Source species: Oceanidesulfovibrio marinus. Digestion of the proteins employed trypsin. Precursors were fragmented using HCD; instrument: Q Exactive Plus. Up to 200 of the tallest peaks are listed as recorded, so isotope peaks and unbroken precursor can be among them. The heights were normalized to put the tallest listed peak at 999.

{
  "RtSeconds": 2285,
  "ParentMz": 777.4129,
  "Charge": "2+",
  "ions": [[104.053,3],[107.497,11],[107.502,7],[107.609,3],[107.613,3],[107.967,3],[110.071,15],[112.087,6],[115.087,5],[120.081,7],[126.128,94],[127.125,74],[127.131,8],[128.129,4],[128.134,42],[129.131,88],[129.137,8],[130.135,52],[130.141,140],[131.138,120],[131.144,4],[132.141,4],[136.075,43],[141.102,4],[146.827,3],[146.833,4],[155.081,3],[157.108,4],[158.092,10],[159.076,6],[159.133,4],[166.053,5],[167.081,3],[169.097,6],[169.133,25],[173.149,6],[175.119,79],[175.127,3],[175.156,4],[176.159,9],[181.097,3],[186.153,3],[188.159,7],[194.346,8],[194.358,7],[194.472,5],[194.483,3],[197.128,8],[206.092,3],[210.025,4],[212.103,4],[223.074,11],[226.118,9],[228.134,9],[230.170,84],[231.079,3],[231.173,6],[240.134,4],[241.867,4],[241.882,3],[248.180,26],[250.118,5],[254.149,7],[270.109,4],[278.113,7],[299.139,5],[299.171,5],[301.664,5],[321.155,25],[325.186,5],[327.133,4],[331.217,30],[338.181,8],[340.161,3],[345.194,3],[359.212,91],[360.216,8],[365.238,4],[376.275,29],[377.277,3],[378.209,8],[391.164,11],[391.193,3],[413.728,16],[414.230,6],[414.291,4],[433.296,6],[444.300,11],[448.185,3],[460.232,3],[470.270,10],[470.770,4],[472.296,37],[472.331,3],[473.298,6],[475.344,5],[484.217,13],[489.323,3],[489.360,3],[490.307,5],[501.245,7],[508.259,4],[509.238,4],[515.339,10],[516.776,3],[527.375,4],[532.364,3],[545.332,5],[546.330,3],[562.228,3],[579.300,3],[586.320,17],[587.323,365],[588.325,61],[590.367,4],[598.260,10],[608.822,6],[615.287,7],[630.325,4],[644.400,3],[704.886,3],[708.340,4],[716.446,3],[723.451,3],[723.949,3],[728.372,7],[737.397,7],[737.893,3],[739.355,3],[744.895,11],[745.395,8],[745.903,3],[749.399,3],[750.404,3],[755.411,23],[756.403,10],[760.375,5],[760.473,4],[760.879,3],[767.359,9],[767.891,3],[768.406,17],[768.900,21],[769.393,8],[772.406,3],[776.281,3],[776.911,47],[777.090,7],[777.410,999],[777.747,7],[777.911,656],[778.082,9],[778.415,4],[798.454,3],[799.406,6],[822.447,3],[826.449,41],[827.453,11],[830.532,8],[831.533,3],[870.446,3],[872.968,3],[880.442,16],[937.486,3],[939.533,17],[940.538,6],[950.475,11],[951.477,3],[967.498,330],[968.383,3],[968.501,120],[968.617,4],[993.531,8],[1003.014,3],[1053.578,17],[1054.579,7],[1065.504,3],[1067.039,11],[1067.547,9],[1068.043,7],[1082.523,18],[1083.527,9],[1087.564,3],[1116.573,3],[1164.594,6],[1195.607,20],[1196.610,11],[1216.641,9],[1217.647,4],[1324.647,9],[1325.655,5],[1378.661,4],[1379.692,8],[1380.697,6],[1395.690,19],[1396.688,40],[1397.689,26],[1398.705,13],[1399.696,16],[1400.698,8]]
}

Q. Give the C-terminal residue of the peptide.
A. That is arginine (R).

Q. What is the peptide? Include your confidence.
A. [+229.1629]-ELDPAALNYYR, probability 0.99

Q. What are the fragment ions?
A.
777.41 precursor++
777.91 precursor++ isotope
587.32 b3
967.50 y8
130.14 reporter
968.50 y8 isotope
131.14 reporter
126.13 reporter
359.21 b1
129.13 reporter
230.17 tag ion
175.12 y1
127.13 reporter
588.33 b3 isotope
130.14 reporter
136.08 immonium Y
128.13 reporter
826.45 b6
472.30 b2
331.22 a1
321.16 y2-NH3
755.41 b5
768.90 precursor-NH3++
1195.61 y10
1082.52 y9
939.53 b7
768.41 precursor-H2O++
1053.58 b8
484.22 y3-NH3
1196.61 y10 isotope
950.48 y8-NH3
444.30 a2
827.45 b6 isotope
158.09 y1-NH3
598.26 y4-NH3
1216.64 b9
1083.53 y9 isotope
228.13 internal LN
338.18 y2
127.13 reporter
1379.69 b10
360.22 b1 isotope
129.14 reporter
737.40 b5-H2O
501.25 y3
1054.58 b8 isotope
615.29 y4
728.37 y5
278.11 internal NY
112.09 immonium R-NH3
169.10 internal PA
231.17 tag ion isotope
799.41 y6
473.30 b2 isotope
940.54 b7 isotope
1380.70 b10 isotope
299.14 internal YY-CO
299.17 internal ALN
250.12 internal NY-CO
157.11 y1-H2O
327.13 internal YY
132.14 reporter isotope
240.13 internal PAA
1217.65 b9 isotope
778.42 precursor++ 2nd isotope
131.14 reporter
128.13 reporter
141.10 internal PA-CO
630.33 internal PAALNY
870.45 y7
798.45 a6
1065.50 y9-NH3
951.48 y8-NH3 isotope